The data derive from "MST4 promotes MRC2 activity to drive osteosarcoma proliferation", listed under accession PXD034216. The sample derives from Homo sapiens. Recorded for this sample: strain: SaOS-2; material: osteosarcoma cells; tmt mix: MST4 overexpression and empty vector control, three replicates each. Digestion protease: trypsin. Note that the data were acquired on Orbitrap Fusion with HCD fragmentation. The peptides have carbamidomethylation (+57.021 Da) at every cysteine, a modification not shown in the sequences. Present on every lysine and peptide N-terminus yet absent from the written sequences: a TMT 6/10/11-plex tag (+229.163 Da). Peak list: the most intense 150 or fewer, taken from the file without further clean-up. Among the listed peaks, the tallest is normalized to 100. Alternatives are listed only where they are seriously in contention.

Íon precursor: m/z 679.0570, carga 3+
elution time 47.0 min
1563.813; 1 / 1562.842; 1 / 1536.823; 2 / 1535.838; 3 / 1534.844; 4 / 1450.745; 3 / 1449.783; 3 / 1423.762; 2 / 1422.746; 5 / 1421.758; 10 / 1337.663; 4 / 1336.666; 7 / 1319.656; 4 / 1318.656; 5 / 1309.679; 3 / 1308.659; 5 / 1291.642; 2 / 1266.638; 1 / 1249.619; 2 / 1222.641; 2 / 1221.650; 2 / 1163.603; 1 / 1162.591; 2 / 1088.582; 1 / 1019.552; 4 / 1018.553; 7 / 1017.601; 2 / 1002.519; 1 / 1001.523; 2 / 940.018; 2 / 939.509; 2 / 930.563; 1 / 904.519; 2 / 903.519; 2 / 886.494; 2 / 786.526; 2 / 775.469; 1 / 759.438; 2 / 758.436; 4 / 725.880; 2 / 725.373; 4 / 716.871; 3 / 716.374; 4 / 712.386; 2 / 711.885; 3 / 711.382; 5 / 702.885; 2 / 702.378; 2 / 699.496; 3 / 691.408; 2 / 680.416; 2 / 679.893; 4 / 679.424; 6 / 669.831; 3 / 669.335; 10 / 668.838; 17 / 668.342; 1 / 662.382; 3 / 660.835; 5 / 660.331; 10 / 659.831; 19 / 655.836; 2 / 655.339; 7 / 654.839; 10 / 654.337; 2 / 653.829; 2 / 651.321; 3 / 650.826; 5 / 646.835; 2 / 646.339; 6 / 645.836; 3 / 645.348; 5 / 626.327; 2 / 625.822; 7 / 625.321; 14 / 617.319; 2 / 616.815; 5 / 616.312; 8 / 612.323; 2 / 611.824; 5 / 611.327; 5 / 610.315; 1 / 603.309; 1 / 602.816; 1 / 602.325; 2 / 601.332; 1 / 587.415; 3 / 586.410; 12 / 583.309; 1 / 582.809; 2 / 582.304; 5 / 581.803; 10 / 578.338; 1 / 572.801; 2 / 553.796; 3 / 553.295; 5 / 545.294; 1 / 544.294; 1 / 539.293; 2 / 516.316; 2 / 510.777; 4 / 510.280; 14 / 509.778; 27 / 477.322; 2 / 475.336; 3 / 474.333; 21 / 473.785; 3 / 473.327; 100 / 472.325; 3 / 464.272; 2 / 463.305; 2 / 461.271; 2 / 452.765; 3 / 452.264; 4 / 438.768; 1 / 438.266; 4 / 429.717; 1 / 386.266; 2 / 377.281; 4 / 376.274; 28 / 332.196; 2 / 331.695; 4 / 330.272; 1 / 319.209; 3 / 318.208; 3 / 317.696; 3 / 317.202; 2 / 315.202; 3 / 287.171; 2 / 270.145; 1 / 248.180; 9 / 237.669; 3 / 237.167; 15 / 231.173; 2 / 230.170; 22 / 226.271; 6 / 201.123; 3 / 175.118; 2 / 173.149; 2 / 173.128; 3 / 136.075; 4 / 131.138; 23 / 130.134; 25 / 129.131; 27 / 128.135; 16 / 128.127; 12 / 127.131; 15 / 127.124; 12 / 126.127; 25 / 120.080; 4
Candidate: RFELQDSGSSLLPK (0.99)
Elemental formula: C85[13C]8H153N21[15N]2O27
Precursor error: -1.2 ppm
Bonds covered: 12 of 13
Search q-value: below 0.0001
Protein's organism: Homo sapiens
Precursor neutral mass: 2034.149 Da
Interpreted peaks:
- 473.327: y(2)
- 376.274: y(1)
- 129.131: reporter ion
- 509.778: b(6) 2+
- 126.127: reporter ion
- 130.134: reporter ion
- 131.138: reporter ion
- 230.170: cleaved tag
- 474.333: y(2) M+1
- 659.831: b(10)-H2O 2+
- 668.838: b(10) 2+
- 128.135: reporter ion
- 237.167: y(2) 2+
- 127.131: reporter ion
- 625.321: b(9) 2+
- 510.280: b(6) 2+ M+1
- 586.410: y(3)
- 127.124: reporter ion
- 128.127: reporter ion
- 660.331: b(10)-H2O 2+ M+1
- 669.335: b(10) 2+ M+1
- 581.803: b(8) 2+
- 616.312: b(9)-H2O 2+
- 625.822: b(9) 2+ M+1
- 1336.666: b(10)
- 1018.553: b(6)
- 616.815: b(9)-H2O 2+ M+1
- 645.348: b(3)-NH3
- 553.295: b(7) 2+
- 660.835: b(10)-H2O 2+ M+2
- 582.304: b(8) 2+ M+1
- 1318.656: b(10)-H2O
- 331.695: b(3) 2+
- 716.374: b(11)-H2O 2+
- 725.373: b(11) 2+
- 1019.552: b(6) M+1
- 1534.844: a(12)
- 758.436: b(4)-NH3
- 1319.656: b(10)-H2O M+1
- 377.281: y(1) M+1
- 120.080: imm(F)
- 1337.663: b(10) M+1
- 452.264: b(5) 2+
- 510.777: b(6) 2+ M+2
- 475.336: y(2) M+2
- 662.382: b(3)
- 587.415: y(3) M+1
- 669.831: b(10) 2+ M+2
- 716.871: b(11)-H2O 2+ M+1
- 699.496: y(4)
- 237.669: y(2) 2+ M+1
- 1535.838: a(12) M+1
- 553.796: b(7) 2+ M+1
- 173.128: SL-CO internal
- 452.765: b(5) 2+ M+1
- 201.123: SL internal
- 386.266: b(1)
- 886.494: b(5)-NH3
- 903.519: b(5)
- 786.526: y(5)
- 725.880: b(11) 2+ M+1
- 626.327: b(9) 2+ M+2
- 1162.591: b(8)
- 516.316: b(2)-NH3
- 759.438: b(4)-NH3 M+1
- 231.173: cleaved tag M+1
- 1001.523: b(6)-NH3
- 617.319: b(9)-H2O 2+ M+2
- 1249.619: b(9)
- 332.196: b(3) 2+ M+1
- 1017.601: y(8)
- 904.519: b(5) M+1
- 572.801: b(8)-H2O 2+
- 582.809: b(8) 2+ M+2
- 1163.603: b(8) M+1
- 1562.842: b(12)
- 583.309: b(8) 2+ M+3
- 930.563: y(7)
- 775.469: b(4)
- 1002.519: b(6)-NH3 M+1
- 544.294: b(7)-H2O 2+